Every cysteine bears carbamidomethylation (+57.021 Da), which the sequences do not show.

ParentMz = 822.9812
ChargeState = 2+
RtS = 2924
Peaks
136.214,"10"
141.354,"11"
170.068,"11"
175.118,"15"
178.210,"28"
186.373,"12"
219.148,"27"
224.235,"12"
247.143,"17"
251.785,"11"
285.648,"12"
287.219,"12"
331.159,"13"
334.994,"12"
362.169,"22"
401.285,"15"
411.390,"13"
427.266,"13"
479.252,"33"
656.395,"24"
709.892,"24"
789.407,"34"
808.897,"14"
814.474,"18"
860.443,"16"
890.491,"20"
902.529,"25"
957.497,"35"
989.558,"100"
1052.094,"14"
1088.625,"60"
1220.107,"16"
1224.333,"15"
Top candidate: LLSDKVSATTLDLLR (99%)
Calculated mass: 1643.9458 Da; Precursor error: +1.3 ppm; Bond coverage: 6 of 14; Source protein: ATP synthase subunit b-delta (atpFH, A0R203); Organism: Mycolicibacterium smegmatis; Precursor neutral mass: 1643.948 Da
What each peak is: 175.118 = y1; 331.159 = SDK internal; 401.285 = y3; 656.395 = b6; 709.892 = y13(2+); 902.529 = y8; 989.558 = y9; 1088.625 = y10

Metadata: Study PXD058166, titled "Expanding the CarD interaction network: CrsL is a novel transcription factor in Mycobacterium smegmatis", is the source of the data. The origin of the sample is Mycolicibacterium smegmatis. Protein digestion was performed with trypsin. Which instrument and fragmentation? Orbitrap Fusion Lumos and HCD.